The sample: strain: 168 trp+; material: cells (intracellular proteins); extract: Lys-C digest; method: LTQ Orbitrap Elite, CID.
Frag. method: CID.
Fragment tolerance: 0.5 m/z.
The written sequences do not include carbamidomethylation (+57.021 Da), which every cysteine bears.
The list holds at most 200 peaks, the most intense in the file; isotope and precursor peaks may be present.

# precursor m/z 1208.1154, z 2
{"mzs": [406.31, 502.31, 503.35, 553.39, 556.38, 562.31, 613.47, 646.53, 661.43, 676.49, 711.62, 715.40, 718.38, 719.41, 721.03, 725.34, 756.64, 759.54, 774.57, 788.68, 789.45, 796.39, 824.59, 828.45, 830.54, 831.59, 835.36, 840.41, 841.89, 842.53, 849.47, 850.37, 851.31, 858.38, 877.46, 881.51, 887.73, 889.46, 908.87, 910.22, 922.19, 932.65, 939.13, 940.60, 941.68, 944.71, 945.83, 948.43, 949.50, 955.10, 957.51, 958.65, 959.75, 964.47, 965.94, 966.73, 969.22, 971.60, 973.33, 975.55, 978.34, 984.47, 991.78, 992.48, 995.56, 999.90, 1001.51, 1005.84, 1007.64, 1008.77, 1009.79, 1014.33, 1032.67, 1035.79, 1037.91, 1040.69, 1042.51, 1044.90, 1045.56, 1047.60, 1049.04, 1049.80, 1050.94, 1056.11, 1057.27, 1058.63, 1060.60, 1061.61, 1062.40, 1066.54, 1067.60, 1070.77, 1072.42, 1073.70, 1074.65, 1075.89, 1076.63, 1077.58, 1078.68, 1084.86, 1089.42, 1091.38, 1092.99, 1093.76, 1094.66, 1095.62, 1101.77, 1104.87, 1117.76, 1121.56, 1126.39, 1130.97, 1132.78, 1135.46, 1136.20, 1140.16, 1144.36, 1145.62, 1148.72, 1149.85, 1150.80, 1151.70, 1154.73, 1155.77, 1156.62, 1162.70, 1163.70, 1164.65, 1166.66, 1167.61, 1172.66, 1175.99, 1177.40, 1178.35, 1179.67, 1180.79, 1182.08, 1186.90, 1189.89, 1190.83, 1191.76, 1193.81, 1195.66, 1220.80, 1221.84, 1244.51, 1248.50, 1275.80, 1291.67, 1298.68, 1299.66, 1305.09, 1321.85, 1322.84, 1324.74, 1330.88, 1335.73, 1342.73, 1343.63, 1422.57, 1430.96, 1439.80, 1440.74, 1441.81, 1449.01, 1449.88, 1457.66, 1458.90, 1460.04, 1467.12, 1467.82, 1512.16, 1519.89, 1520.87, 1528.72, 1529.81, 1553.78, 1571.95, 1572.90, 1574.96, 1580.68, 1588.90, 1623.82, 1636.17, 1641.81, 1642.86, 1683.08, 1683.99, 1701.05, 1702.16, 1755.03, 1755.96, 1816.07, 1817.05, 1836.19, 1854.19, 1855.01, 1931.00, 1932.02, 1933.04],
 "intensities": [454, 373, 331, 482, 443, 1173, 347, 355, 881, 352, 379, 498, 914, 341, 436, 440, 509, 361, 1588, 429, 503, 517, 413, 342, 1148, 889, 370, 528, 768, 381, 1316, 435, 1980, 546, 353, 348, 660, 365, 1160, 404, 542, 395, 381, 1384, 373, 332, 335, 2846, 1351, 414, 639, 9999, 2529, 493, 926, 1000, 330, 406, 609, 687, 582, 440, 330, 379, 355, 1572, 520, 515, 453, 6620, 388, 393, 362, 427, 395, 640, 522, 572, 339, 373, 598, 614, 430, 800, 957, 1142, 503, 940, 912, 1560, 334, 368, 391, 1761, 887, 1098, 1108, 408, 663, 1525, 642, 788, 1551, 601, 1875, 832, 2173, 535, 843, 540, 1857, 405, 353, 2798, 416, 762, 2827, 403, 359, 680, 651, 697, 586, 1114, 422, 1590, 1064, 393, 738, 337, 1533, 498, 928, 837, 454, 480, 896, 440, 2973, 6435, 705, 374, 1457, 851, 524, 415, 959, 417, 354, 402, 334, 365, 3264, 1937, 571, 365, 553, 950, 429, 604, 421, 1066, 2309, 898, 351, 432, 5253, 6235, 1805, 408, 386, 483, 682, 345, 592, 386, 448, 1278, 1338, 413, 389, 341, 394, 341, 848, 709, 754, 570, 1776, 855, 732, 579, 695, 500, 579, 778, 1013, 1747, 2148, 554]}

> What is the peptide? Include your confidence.
NVADAEDELHTFDALLVRSATK
Chance of being right: 0.99
Other contenders: none close

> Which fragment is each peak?
406.31 (y4) | 562.31 (y5) | 661.43 (y6 or y12++) | 715.40 (b7) | 774.57 (y7) | 851.31 (y15++) | 887.73 (y8) | 940.60 (b9-NH3 or y9-H2O) | 957.51 (b9) | 958.65 (y9) | 959.75 (y9 M+1) | 1008.77 (y18++) | 1057.27 (y19-H2O++) | 1066.54 (a10) | 1073.70 (y10) | 1074.65 (y10 M+1) | 1076.63 (b10-H2O) | 1084.86 (b20++) | 1094.66 (b10) | 1095.62 (b10 M+1) | 1101.77 (y20++) | 1195.66 (b11) | 1220.80 (y11) | 1221.84 (y11 M+1) | 1321.85 (y12) | 1322.84 (y12 M+1) | 1324.74 (b12-H2O) | 1342.73 (b12) | 1343.63 (b12 M+1) | 1457.66 (b13) | 1458.90 (y13) | 1460.04 (y13 M+1) | 1528.72 (b14) | 1529.81 (b14 M+1) | 1571.95 (y14) | 1572.90 (y14 M+1) | 1623.82 (b15-H2O) | 1641.81 (b15) | 1642.86 (b15 M+1) | 1683.08 (y15-H2O) | 1701.05 (y15) | 1702.16 (y15 M+1) | 1816.07 (y16) | 1817.05 (y16 M+1)